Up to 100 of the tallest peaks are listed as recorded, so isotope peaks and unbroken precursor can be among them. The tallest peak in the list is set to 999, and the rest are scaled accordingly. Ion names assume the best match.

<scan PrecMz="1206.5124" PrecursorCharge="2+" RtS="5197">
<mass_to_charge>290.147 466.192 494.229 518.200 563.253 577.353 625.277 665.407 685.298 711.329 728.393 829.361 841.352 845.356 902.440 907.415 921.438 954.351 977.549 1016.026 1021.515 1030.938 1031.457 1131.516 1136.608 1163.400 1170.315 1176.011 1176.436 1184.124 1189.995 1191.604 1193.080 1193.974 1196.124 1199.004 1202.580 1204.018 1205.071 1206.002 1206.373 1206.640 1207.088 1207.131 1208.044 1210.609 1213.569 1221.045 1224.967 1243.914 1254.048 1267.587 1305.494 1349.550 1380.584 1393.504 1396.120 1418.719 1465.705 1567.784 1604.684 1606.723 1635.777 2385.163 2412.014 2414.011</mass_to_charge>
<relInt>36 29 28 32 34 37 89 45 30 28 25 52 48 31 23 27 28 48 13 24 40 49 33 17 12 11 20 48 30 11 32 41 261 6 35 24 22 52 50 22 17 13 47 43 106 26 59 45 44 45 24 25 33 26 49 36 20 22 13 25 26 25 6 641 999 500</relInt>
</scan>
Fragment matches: 290.147 (y(2) +DR), 494.229 (y(4) +FG), 625.277 (y(5) +M), 841.352 (y(7) +TD), 1176.436 (y(10) +M(ox)GM), 1305.494 (y(11) +E), 1604.684 (y(14) +VLS), 1030.938 (y(18)^2), 466.192 (b(4)), 907.415 (b(8)), 2412.014 (prec)
Likeliest peptide: TSYNLNDVLSEM(ox)GMTDMFGDR
Estimated probability: 0.55
Competing matches: TSYNLNDVLSEMGM(ox)TDMFGDR, 0.35

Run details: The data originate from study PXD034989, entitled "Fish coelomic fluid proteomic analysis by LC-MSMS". Cleaved with trypsin. Analysis was carried out on timsTOF Pro.